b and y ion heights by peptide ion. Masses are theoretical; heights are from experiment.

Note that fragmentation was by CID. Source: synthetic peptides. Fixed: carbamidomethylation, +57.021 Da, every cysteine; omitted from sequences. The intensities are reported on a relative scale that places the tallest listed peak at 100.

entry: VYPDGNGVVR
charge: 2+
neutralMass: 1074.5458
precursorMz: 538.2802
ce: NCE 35
m_z: [263.14,407.21,488.75,601.34,716.37,813.42]
rel_int: [12,100,3,2,1,50]
label: ["b2","y8^2","y9^2","y6","y7","y8"]

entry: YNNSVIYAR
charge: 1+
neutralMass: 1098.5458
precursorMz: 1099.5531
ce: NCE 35
m_z: [392.16,409.22,479.19,522.30,578.26,621.37,691.34,708.40,822.45,854.40,925.44,936.49]
rel_int: [52,41,20,32,44,86,36,61,100,14,27,41]
label: ["b3","y3","b4","y4","b5","y5","b6","y6","y7","b7","b8","y8"]

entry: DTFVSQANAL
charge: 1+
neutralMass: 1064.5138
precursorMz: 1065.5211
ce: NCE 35
m_z: [364.15,463.22,516.28,550.25,603.31,678.31,702.38,749.35,849.45,863.39,934.43]
rel_int: [1,3,4,1,11,6,5,21,4,13,100]
label: ["b3","b4","y5","b5","y6","b6","y7","b7","y8","b8","b9"]

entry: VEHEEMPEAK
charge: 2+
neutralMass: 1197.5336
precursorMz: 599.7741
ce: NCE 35
m_z: [218.15,366.18,444.25,485.72,495.22,526.72,550.24,575.29,624.26,704.33,755.30,833.37,970.43,981.40,1052.44]
rel_int: [8,6,10,100,5,2,6,7,6,10,13,16,7,13,4]
label: ["y2","b3","y4","y8^2","b4","b9^2","y9^2","y5","b5","y6","b6","y7","y8","b8","b9"]

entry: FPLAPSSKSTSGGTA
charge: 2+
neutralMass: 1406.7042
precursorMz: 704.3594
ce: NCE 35
m_z: [245.13,358.21,429.25,490.24,493.23,525.76,526.30,580.26,582.30,609.31,613.33,630.83,659.84,795.38,828.46,882.42,915.49,979.47,1016.54,1050.51,1103.57,1160.59,1163.59,1217.62]
rel_int: [3,6,29,8,1,3,1,1,2,2,4,11,11,1,2,2,5,100,2,17,2,2,8,2]
label: ["b2","b3","b4","y11^2","y6","y12^2","b5","y7","y13^2","b13^2","b6","y14^2","b14^2","y9","b8","y10","b9","y11","b10","y12","b11","b12","y13","b13"]

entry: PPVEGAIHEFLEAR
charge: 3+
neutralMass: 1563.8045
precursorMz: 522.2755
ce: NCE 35
m_z: [175.12,188.10,195.11,244.65,246.16,294.18,318.18,375.20,382.70,401.22,423.22,451.23,465.74,480.25,488.28,507.77,539.27,543.29,551.28,571.80,595.81,635.35,636.32,660.34,664.37,685.86,695.85,734.38,764.39,801.43,901.45,930.47]
rel_int: [8,1,1,7,38,7,1,28,3,37,12,56,56,10,29,34,31,6,59,8,28,52,41,100,41,23,10,65,42,12,7,5]
label: ["y1","y3^2","b2","y4^2","y2","b3","y5^2","y3","y6^2","b8^2","b4","y7^2","b9^2","b5","y4","y8^2","b10^2","y9^2","b6","y10^2","b11^2","y5","y11^2","b12^2","b7","y12^2","b13^2","y13^2","y6","b8","y7","b9"]

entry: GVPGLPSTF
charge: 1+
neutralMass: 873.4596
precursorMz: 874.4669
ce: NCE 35
m_z: [424.26,451.22,709.39,718.38]
rel_int: [4,21,5,100]
label: ["b5","y4","b8","y7"]

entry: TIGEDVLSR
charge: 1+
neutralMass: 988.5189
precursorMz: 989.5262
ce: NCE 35
m_z: [375.24,401.20,474.30,516.23,589.33,615.30,718.37,728.38,775.39,815.41,888.48]
rel_int: [4,3,100,3,45,4,2,3,10,2,6]
label: ["y3","b4","y4","b5","y5","b6","y6","b7","y7","b8","y8"]

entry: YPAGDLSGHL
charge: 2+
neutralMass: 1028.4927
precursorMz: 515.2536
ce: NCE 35
m_z: [261.12,269.16,326.18,332.16,385.20,389.18,413.21,433.72,449.71,504.21,526.30,617.29,641.33,698.35,704.33,761.35,769.38,866.44,898.41]
rel_int: [15,2,4,6,3,7,12,100,80,13,9,4,8,21,1,5,48,7,12]
label: ["b2","y2","y3","b3","y8^2","b4","y4","y9^2","b9^2","b5","y5","b6","y6","y7","b7","b8","y8","y9","b9"]

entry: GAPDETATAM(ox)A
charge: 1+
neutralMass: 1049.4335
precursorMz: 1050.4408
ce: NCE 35
m_z: [409.18,470.19,480.21,571.24,581.26,642.27,710.30,743.32,814.36,922.38,961.39,993.42]
rel_int: [3,2,6,4,7,16,4,19,51,100,46,1]
label: ["y4","b5","y5","b6","y6","b7","y7","b8","b9","y9","b10","y10"]